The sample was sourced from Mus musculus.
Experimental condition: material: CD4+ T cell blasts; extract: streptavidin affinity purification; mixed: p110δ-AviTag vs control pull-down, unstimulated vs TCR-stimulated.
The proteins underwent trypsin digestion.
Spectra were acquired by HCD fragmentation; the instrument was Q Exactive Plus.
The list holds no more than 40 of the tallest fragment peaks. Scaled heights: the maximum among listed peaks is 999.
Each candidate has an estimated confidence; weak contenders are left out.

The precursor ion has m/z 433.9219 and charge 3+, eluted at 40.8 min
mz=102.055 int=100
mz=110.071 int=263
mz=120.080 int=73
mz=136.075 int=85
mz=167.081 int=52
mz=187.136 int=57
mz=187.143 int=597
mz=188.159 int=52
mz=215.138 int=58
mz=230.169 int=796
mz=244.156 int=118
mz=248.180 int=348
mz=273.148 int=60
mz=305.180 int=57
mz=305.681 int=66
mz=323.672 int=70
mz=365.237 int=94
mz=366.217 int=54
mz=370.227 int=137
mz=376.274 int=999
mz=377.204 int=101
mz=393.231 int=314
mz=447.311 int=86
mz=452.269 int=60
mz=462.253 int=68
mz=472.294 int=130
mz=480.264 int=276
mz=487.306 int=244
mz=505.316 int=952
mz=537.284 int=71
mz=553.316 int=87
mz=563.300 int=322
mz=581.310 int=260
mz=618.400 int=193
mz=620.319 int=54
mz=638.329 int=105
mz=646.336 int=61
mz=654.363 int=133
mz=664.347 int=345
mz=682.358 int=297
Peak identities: y1 at 376.274, y2 at 505.316, y3 at 618.400, b1 at 393.231, b2 at 480.264, b3 at 581.310, b4 at 682.358, y2-18 at 487.306, y2-18^2 at 244.156, b2-18 at 462.253, b3-18 at 563.300, b4-18 at 664.347, a1 at 365.237, a2 at 452.269, a3 at 553.316, a4 at 654.363, int. TL-28 at 187.143, int. TL at 215.138, imm(E) at 102.055, imm(Y) at 136.075, whole tag at 230.169
Best candidate: [+229.1629]-YSTTLEK[+229.1629] - 99%
PTMs: a TMT 6/10/11-plex tag on the N-terminus and a TMT 6/10/11-plex tag on K7
Molecular formula: C53[13C]8H100N10[15N]2O18
Theoretical neutral mass: 1298.7488 Da
Precursor mass error: -3.8 ppm
Share of listed intensity explained: 77%
Bonds covered: 6 of 6
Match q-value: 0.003
Species: Mus musculus
Order not shown by the fragments: none